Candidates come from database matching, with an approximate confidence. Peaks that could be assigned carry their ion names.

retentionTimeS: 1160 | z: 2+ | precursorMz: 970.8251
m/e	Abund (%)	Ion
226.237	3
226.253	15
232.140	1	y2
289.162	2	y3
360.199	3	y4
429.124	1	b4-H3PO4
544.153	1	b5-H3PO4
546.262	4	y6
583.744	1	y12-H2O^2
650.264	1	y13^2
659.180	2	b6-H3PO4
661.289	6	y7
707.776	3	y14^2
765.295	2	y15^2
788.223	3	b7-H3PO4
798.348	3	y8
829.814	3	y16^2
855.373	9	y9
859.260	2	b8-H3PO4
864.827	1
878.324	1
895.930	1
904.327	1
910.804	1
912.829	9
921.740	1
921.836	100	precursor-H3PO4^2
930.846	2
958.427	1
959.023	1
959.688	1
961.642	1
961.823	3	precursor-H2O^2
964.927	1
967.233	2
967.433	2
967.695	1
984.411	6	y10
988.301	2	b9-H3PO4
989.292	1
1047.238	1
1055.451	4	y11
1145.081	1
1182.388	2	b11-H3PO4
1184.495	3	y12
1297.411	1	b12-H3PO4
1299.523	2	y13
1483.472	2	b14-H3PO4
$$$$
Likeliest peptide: DS[Phospho]EDDDEAEGHDGEAGGR - 99%
Mods: phosphorylation on S2
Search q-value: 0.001
Taxon: Arabidopsis thaliana
Measured neutral mass: 1939.636 Da
Cleavage: one end was not made by the enzyme

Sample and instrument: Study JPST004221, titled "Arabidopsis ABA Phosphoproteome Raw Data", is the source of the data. Sample species: Arabidopsis thaliana. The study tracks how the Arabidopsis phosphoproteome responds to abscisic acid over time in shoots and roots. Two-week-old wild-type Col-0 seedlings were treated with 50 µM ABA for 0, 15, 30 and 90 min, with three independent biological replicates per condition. The sample: strain: Col-0; genotype: wild type; material: shoot; treatment: abscisic acid (ABA); dose: 50 µM; time: 90 min; extract: phosphopeptide enrichment (HAMMOC). Proteolysis: trypsin. Instrument and fragmentation method: Q Exactive, HCD.